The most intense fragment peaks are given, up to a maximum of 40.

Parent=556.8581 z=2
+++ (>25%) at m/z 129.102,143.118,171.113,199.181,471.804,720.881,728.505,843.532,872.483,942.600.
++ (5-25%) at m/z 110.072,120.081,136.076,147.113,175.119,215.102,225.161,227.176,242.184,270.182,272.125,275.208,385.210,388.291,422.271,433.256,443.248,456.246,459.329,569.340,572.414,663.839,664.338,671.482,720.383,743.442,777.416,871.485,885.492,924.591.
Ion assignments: 147.113 y1 +K, 275.208 y2 +K, 388.291 y3 +L, 459.329 y4 +A, 572.414 y5 +L, 671.482 y6 +V, 728.505 y7 +G, 843.532 y8 +D, 422.271 y8(2+), 942.600 y9 +V, 471.804 y9(2+), 171.113 b2 +GI, 270.182 b3 +V, 385.210 b4 +D, 129.102 y1-H2O, 924.591 y9-H2O, 143.118 a2, 242.184 a3, 215.102 int VD, 272.125 int VDG
Best match: GIVDGVLALKK - confident, 99%
Mods: none; Elemental formula: C51H93N13O14; Monoisotopic mass: 1111.6965 Da; Share of listed intensity explained: 71%; Bond coverage: 9 of 10; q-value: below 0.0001; Organism: Methanococcus maripaludis; Neutral mass: 1111.702 Da; Order not shown by the fragments: G1-I2

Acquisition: The study covers Nitratidesulfovibrio vulgaris str. Hildenborough and Methanococcus maripaludis S2. The sample: treatment: monoculture; material: whole cells; medium: CCMA medium, anaerobic, 37 °C; time: stationary phase. The sample was digested using trypsin. Peptides were fragmented with HCD and the spectra were recorded on Orbitrap Exploris 480.